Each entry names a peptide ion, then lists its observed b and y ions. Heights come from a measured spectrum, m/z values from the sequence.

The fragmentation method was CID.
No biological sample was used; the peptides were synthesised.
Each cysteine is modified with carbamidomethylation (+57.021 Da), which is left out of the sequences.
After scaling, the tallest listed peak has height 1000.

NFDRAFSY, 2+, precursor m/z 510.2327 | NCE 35
182.081	400 (y1)
262.119	70 (b2)
269.113	130 (y2)
416.182	20 (y3)
419.696	150 (b7^2+)
453.211	40 (y7^2+)
487.219	200 (y4)
533.247	10 (b4)
604.284	20 (b5)
643.320	20 (y5)
751.352	190 (b6)
758.347	170 (y6)
838.384	1000 (b7)

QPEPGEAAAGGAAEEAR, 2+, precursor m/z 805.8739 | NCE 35
246.156	43 (y2)
355.161	170 (b3)
375.199	85 (y3)
504.241	106 (y4)
575.278	170 (y5)
628.797	1000 (y14^2+)
646.315	85 (y6)
693.318	128 (y15^2+)
703.337	192 (y7)
760.358	596 (y8)
831.396	596 (y9)
902.433	575 (y10)
973.470	830 (y11)
1102.512	43 (y12)
1159.534	21 (y13)
1256.587	234 (y14)
1385.629	128 (y15)

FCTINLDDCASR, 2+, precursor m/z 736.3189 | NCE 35
262.151	40 (y2)
308.106	190 (b2)
333.188	30 (y3)
409.154	130 (b3)
475.703	50 (y8^2+)
493.219	150 (y4)
522.238	70 (b4)
582.769	20 (y10^2+)
608.246	240 (y5)
636.281	80 (b5)
662.785	70 (y11^2+)
723.273	710 (y6)
749.365	100 (b6)
836.357	380 (y7)
864.392	90 (b7)
950.400	1000 (y8)
979.419	60 (b8)
1063.484	320 (y9)
1139.450	20 (b9)
1164.531	750 (y10)
1210.487	30 (b10)
1297.519	30 (b11)
1324.562	10 (y11)

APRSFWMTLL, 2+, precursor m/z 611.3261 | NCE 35
245.186	78 (y2)
325.198	33 (b3)
346.234	44 (y3)
438.713	11 (b7^2+)
477.274	33 (y4)
489.237	233 (b8^2+)
545.779	1000 (b9^2+)
559.299	33 (b5)
575.807	11 (y9^2+)
663.353	11 (y5)
745.378	78 (b6)
876.419	167 (b7)
977.466	233 (b8)
1090.550	33 (b9)

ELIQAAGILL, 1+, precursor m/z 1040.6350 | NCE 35
484.277	20 (b4)
555.314	110 (b5)
626.351	50 (b6)
683.372	170 (b7)
685.424	40 (y7)
796.456	1000 (b8)
798.508	20 (y8)
909.540	750 (b9)

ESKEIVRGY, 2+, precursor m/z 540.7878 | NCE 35
182.081	310 (y1)
217.082	80 (b2)
247.640	20 (y4^2+)
343.690	10 (b6^2+)
395.204	1000 (y3)
432.751	240 (y7^2+)
450.251	990 (b8^2+)
474.219	120 (b4)
476.267	20 (y8^2+)
494.272	20 (y4)
607.356	250 (y5)
686.372	480 (b6)
864.494	130 (y7)
899.495	520 (b8)

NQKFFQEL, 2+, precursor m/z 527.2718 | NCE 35
243.109	480 (b2)
261.145	120 (y2)
371.204	170 (b3)
389.203	120 (y3)
397.203	70 (b6^2+)
406.221	30 (y6^2+)
461.725	1000 (b7^2+)
470.250	350 (y7^2+)
518.272	920 (b4)
536.271	50 (y4)
665.341	240 (b5)
683.340	200 (y5)
793.399	450 (b6)
811.435	500 (y6)
922.442	140 (b7)

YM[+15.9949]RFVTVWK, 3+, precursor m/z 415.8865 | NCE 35
147.113	57 (y1)
216.634	11 (y3^2+)
234.107	23 (b3^2+)
267.158	80 (y4^2+)
307.641	136 (b4^2+)
311.106	261 (b2)
316.692	45 (y5^2+)
333.192	170 (y2)
357.176	261 (b5^2+)
390.226	23 (y6^2+)
407.699	136 (b6^2+)
432.261	159 (y3)
457.234	34 (b7^2+)
467.207	34 (b3)
468.277	261 (y7^2+)
533.308	1000 (y4)
541.794	614 (y8^2+)
550.273	91 (b8^2+)
614.276	125 (b4)
632.377	91 (y5)
713.344	80 (b5)
814.392	11 (b6)
913.460	45 (b7)

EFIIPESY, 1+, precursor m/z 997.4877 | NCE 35
390.202	40 (b3)
495.209	1000 (y4)
503.286	50 (b4)
608.293	90 (y5)
721.377	20 (y6)
729.382	20 (b6)
816.414	170 (b7)

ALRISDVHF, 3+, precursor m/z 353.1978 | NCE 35
166.086	30 (y1)
171.118	20 (b3^2+)
185.128	70 (b2)
259.124	10 (y4^2+)
271.176	70 (b5^2+)
303.145	40 (y2)
328.690	30 (b6^2+)
341.230	50 (b3)
402.214	110 (y3)
437.233	1000 (y7^2+)
446.754	70 (b8^2+)
454.314	40 (b4)
493.775	560 (y8^2+)
517.241	110 (y4)
541.346	10 (b5)
604.273	60 (y5)